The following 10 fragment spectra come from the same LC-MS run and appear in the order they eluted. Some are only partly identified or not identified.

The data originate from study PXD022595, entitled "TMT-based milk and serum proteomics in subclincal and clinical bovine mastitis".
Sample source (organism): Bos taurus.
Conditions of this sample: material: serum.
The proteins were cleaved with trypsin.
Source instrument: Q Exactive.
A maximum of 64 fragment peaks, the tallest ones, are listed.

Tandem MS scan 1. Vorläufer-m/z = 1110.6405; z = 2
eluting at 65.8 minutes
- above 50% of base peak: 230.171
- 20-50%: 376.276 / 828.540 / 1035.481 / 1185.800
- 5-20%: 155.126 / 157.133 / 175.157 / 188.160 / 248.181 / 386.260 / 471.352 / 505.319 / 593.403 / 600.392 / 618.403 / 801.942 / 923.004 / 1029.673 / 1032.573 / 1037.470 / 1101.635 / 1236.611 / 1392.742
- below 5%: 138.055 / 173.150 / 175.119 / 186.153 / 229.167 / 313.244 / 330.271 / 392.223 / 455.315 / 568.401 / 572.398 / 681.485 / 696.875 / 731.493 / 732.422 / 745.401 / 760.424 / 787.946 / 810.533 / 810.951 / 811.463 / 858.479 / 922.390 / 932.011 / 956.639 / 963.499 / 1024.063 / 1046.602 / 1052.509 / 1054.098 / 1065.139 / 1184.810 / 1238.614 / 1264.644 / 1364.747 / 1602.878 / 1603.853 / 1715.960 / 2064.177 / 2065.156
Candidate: LK[TMT6plex]EC[Carbamidomethyl]C[Carbamidomethyl]DK[TMT6plex]PLLEK[TMT6plex]
Estimated confidence: 0.99
Fragment assignments:
intact tag 230.171
b6+ 1035.481
y6+ 1185.800
y1+ 376.276
y5+ 828.540
y6++ 593.403
y2+ 505.319
b7+ 1392.742
y3+ 618.403
b2+ 471.352
b3+ 600.392
b11++ 923.004
precursor-H2O++ 1101.635
b9++ 801.942
b10++ 858.479
b7++ 696.875
y11++ 1054.098
a7+ 1364.747
y5-H2O+ 810.533
b9+ 1602.878
y9++ 810.951
y9-NH3+ 1603.853
b10+ 1715.960
internal-K[TMT6plex]P 455.315
b4+ 760.424
internal-K[TMT6plex]PLL 681.485
a3+ 572.398
y4+ 731.493
internal-K[TMT6plex]PL 568.401
b8++ 745.401

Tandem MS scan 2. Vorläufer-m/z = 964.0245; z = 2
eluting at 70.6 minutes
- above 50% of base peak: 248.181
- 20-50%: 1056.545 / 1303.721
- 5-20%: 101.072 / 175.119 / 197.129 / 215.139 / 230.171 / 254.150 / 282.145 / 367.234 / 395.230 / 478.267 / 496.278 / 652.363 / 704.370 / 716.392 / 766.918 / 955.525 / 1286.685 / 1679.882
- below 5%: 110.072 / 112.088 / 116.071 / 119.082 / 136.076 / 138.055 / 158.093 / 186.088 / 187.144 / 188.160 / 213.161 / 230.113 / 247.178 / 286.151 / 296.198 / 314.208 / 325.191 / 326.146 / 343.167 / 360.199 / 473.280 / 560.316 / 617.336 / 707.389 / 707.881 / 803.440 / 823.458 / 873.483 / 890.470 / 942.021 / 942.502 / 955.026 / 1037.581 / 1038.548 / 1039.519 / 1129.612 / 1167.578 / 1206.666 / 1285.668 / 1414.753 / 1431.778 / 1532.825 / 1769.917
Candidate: [TMT6plex]-QAVLTQ[Ammonia-loss]PSSVSGSLGQR
Estimated confidence: 0.55
Runners-up: [TMT6plex]-Q[Ammonia-loss]AVLTQPSSVSGSLGQR, probability 0.10
The site of the modification is ambiguous.
Fragment assignments (best match):
y11-H2O+ 1056.545
y1+ 175.119
intact tag 230.171
precursor-H2O++ iso1 955.525
y7+ 704.370
immonium Q 101.072
precursor-H2O++ 955.026
y9+ 890.470
internal-VLT-H2O 296.198
y1-NH3+ 158.093
y3+ 360.199
y8+ 803.440
b10-NH3+ 1206.666
y6+ 617.336
immonium R-NH3 112.088
y4+ 473.280
y2-NH3+ 286.151
internal-VLT 314.208
y5+ 560.316
y12-H2O+ 1167.578
b8+ 1037.581

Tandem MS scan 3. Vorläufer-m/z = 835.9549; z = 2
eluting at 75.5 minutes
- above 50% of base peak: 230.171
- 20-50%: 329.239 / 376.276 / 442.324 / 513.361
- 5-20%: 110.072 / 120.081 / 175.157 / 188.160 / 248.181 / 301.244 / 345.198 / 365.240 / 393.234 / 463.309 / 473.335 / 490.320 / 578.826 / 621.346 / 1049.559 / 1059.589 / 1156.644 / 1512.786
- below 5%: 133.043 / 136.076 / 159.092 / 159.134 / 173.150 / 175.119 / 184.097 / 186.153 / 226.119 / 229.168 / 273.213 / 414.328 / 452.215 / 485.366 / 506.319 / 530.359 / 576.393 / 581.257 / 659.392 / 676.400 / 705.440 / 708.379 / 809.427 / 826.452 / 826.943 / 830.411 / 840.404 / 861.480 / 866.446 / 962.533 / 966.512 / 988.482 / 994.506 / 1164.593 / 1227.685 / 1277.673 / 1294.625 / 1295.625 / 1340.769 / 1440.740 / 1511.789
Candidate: [TMT6plex]-YLDSTGQWNK[TMT6plex] at M+1
Estimated confidence: 0.99
Fragment assignments:
intact tag 230.171
y1+ 376.276
b3+ 621.346
b1+ 393.234
y7+ 1049.559
y2+ 490.320
a1+ 365.240
y3+ 676.400
precursor-NH3++ 826.943
b2+ 506.319
b7+ 994.506
immonium Y 136.076
y5+ 861.480
y6+ 962.533
y9+ 1277.673
y8+ 1164.593
b4+ 708.379
precursor-H2O++ 826.452
b5+ 809.427
b6+ 866.446
b9+ iso1 1295.625
immonium W 159.092
b9+ 1294.625
a7+ 966.512

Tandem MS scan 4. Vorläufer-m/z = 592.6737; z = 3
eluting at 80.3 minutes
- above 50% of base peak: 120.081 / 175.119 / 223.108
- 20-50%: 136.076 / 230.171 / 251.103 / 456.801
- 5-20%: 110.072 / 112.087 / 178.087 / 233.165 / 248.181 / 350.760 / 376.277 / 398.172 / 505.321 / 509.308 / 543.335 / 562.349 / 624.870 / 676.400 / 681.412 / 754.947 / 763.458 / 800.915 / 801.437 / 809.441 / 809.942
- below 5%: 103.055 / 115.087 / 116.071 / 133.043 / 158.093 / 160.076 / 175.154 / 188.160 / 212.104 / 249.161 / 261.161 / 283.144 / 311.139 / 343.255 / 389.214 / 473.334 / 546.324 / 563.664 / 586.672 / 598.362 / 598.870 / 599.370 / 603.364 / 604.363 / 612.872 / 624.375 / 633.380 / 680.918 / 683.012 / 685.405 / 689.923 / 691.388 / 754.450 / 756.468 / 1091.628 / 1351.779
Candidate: SYFLYSK[TMT6plex]LRVDR
Estimated confidence: 0.50
Fragment assignments:
a2+ 223.108
immonium F 120.081
y1+ 175.119
immonium Y 136.076
intact tag 230.171
b2+ 251.103
y10-NH3++ 754.947
y8-NH3++ 624.870
b3+ 398.172
y9-NH3++ 681.412
internal-FL-CO 233.165
y10++ 763.458
immonium R-NH3 112.087
y10+++ 509.308
y7-NH3++ 543.335
y9-H2O++ 680.918
y8-H2O++ 624.375
y10-H2O++ 754.450
y9++ 689.923
y11+++ 563.664
internal-YF-CO 283.144
internal-FL 261.161
y1-NH3+ 158.093
internal-YF 311.139
y3+ 389.214
y8++ 633.380
precursor-H2O+++ 586.672

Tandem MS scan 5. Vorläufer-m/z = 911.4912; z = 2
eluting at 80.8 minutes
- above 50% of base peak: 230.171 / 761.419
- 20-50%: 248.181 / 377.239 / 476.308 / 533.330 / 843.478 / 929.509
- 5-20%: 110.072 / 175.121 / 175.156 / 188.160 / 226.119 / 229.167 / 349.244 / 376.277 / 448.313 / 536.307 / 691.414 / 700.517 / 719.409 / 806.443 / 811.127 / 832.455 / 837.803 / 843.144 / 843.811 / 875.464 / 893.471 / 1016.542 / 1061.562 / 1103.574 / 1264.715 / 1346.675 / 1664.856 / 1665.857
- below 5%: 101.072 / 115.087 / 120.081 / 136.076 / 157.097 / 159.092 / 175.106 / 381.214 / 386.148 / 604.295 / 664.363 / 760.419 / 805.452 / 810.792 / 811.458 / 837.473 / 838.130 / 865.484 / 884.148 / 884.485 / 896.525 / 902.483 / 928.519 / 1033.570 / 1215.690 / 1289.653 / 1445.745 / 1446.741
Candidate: [TMT6plex]-FVGWSSPAPQC[Carbamidomethyl]K[TMT6plex]
Estimated confidence: 0.75
Fragment assignments:
intact tag 230.171
y4+ 761.419
b1+ 377.239
y6+ 929.509
b2+ 476.308
b3+ 533.330
y1+ 376.277
b6+ 893.471
a1+ 349.244
y2+ 536.307
b5+ 806.443
b4+ 719.409
b8+ 1061.562
a4+ 691.414
y8+ 1103.574
y7+ 1016.542
y10+ 1346.675
a2+ 448.313
internal-PQ 226.119
b6-H2O+ 875.464
y5+ 832.455
a6+ 865.484
immonium W 159.092
y11+ iso1 1446.741
y11+ 1445.745
a8+ 1033.570
y9+ 1289.653
precursor-H2O++ 902.483
internal-VG 157.097
y3+ 664.363
immonium F 120.081
immonium Q 101.072
internal-PQC[Carbamidomethyl] 386.148

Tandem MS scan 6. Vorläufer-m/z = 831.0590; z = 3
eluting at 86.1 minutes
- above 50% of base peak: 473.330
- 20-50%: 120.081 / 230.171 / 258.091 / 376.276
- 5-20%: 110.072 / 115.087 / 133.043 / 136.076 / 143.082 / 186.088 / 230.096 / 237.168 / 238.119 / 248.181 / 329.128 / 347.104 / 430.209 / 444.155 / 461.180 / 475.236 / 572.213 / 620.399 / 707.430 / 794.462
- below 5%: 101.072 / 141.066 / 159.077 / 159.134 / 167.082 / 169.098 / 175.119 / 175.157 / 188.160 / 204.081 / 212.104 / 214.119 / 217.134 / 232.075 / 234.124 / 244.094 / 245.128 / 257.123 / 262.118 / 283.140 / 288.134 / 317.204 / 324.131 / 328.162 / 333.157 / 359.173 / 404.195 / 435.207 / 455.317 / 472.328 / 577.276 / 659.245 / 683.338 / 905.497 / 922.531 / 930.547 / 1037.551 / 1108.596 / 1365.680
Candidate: AAANFFSASC[Carbamidomethyl]VPC[Carbamidomethyl]ADQSSFPK[TMT6plex]
Estimated confidence: 0.99
Fragment assignments:
y2+ 473.330
intact tag 230.171
y1+ 376.276
immonium F 120.081
internal-PC[Carbamidomethyl] 258.091
internal-PC[Carbamidomethyl]AD 444.155
y5+ 794.462
y4+ 707.430
y3+ 620.399
a2+ 115.087
internal-PC[Carbamidomethyl]-CO 230.096
internal-PC[Carbamidomethyl]A 329.128
b2+ 143.082
internal-PC[Carbamidomethyl]ADQ 572.213
immonium C(cam) 133.043
y2++ 237.168
internal-C[Carbamidomethyl]AD 347.104
internal-AN 186.088
b5+ 475.236
y6-NH3+ 905.497
y10++ 683.338
y2-H2O+ 455.317
immonium Q 101.072
internal-NF 262.118
internal-ANF 333.157
y10+ 1365.680
y7+ 1037.551
internal-FP 245.128
b4+ 328.162
y6+ 922.531
internal-AANF 404.195
internal-PC[Carbamidomethyl]ADQS 659.245
internal-NF-CO 234.124
internal-C[Carbamidomethyl]A 232.075
internal-DQ 244.094
b3+ 214.119
internal-AAN 257.123
internal-SA-H2O 141.066
y8+ 1108.596
internal-C[Carbamidomethyl]A-CO 204.081
internal-SA 159.077
internal-FP-CO 217.134

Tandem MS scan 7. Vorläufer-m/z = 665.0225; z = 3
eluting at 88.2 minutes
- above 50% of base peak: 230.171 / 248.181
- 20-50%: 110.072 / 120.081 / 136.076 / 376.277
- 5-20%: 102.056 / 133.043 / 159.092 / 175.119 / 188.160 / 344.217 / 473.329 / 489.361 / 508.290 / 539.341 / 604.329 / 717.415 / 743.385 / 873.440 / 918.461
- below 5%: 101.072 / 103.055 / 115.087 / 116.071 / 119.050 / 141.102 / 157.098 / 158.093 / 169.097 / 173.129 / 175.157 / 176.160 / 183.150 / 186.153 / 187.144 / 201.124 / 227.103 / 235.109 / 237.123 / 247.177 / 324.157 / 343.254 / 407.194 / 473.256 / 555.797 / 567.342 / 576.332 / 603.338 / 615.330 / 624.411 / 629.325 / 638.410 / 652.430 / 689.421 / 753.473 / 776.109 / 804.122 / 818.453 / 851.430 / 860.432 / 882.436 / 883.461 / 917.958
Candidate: [TMT6plex]-ARGGEGTSYFLDFSVR at M+2
Estimated confidence: 0.25
Fragment assignments:
intact tag 230.171
immonium F 120.081
immonium Y 136.076
y1+ 175.119
y4+ 508.290
immonium E 102.056
y1-NH3+ 158.093
b8++ 473.256
y7+ 883.461

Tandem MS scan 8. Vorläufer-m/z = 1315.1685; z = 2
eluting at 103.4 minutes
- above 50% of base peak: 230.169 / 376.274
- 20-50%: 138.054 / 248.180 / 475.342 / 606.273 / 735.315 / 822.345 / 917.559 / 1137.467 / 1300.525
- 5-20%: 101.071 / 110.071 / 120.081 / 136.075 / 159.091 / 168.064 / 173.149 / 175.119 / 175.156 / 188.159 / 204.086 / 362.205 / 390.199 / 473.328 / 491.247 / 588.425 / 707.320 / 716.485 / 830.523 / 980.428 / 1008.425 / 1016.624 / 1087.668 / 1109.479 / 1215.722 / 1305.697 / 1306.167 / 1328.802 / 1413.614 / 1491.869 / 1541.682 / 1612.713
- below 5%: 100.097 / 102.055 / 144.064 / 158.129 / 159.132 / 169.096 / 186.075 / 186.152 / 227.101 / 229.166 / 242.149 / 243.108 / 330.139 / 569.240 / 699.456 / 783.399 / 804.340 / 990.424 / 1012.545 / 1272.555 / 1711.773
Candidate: [TMT6plex]-C[Carbamidomethyl]TDESWEYLQAVSNQLVK[TMT6plex] at M+1
Estimated confidence: 0.99
Fragment assignments:
intact tag 230.169
y1+ 376.274
b3+ 606.273
b7+ 1137.467
y6+ 917.559
b4+ 735.315
y2+ 475.342
b8+ 1300.525
b5+ 822.345
immonium Y 136.075
precursor-NH3++ 1306.167
b6+ 1008.425
b1+ 390.199
b9+ 1413.614
y3+ 588.425
y8+ 1087.668
y9+ 1215.722
a6+ 980.428
immonium W 159.091
y7+ 1016.624
b10+ 1541.682
y4+ 716.485
y5+ 830.523
a1+ 362.205
a4+ 707.320
b11+ 1612.713
b2+ 491.247
a7+ 1109.479
y10+ 1328.802
immonium Q 101.071
y11+ 1491.869
internal-SNQ 330.139
internal-NQ 243.108
b12+ 1711.773
internal-LQ 242.149
b5-H2O+ 804.340
y4-NH3+ 699.456
immonium E 102.055
b6-H2O+ 990.424

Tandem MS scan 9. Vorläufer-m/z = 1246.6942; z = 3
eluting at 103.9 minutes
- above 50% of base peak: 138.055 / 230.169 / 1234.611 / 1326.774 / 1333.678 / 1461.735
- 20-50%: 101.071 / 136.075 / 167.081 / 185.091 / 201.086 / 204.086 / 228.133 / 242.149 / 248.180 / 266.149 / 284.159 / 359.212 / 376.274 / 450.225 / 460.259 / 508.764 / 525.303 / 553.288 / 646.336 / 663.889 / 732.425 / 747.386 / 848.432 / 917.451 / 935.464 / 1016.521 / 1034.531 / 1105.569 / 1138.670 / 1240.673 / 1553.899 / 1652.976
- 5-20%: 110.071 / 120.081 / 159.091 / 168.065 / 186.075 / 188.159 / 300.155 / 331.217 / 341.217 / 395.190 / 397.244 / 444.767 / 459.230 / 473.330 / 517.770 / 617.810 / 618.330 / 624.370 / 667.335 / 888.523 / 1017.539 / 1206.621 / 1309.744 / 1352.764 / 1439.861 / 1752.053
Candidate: [TMT6plex]-ETWTTSVAEVQPSVLQVVNLPLVERPVC[Carbamidomethyl]K[TMT6plex] at M+1
Estimated confidence: 0.75
Runners-up: [TMT6plex]-ETWTTSVAEVQ[Deamidated]PSVLQVVNLPLVERPVC[Carbamidomethyl]K[TMT6plex], probability 0.05; [TMT6plex]-ETWTTSVAEVQPSVLQ[Deamidated]VVNLPLVERPVC[Carbamidomethyl]K[TMT6plex], probability 0.05
Fragment assignments (best match):
intact tag 230.169
y9+ 1326.774
b9+ 1234.611
b11+ 1461.735
b10+ 1333.678
b7+ 1034.531
b6+ 935.464
b8+ 1105.569
b1+ 359.212
b4+ 747.386
y11+ 1553.899
internal-PSV 284.159
b2+ 460.259
b3+ 646.336
b5+ 848.432
b6-H2O+ 917.451
y1+ 376.274
internal-PSV-H2O 266.149
y18++ 1138.670
y4+ 732.425
internal-AE 201.086
y9++ 663.889
y12+ 1652.976
precursor-NH3+++ 1240.673
b7-H2O+ 1016.521
internal-VQ 228.133
internal-PS 185.091
internal-PSVLQ 525.303
internal-PS-H2O 167.081
immonium Q 101.071
internal-LQ 242.149
y9-NH3+ 1309.744
a1+ 331.217
internal-PSVL 397.244
y5+ 888.523
y10+ 1439.861
y5++ 444.767
immonium W 159.091
internal-VLQ 341.217
internal-VAE 300.155
a9+ 1206.621
internal-PSVLQV 624.370

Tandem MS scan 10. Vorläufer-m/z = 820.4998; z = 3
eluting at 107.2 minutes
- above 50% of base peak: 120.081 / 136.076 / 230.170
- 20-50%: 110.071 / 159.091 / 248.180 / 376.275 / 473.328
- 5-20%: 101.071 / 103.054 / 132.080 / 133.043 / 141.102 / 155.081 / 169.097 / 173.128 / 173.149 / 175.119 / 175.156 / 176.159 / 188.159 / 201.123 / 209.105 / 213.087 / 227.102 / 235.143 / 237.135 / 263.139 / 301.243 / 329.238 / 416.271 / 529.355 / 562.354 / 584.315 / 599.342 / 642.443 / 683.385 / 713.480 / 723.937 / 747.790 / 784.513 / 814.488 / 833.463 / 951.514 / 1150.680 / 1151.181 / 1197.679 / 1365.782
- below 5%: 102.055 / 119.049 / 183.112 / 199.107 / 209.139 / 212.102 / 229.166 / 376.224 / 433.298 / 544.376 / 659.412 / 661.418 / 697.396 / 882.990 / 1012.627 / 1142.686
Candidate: [TMT6plex]-VSILAAIDEASK[TMT6plex]K[TMT6plex]LNAQ at M+1
Estimated confidence: 0.80
Fragment assignments:
intact tag 230.170
b2+ 416.271
b1+ 329.238
immonium Q 101.071
a1+ 301.243
b3+ 529.355
y9++ 723.937
b6+ 784.513
b5+ 713.480
b4+ 642.443
precursor-NH3+++ 814.488
immonium E 102.055
b8+ 1012.627
y8++ 659.412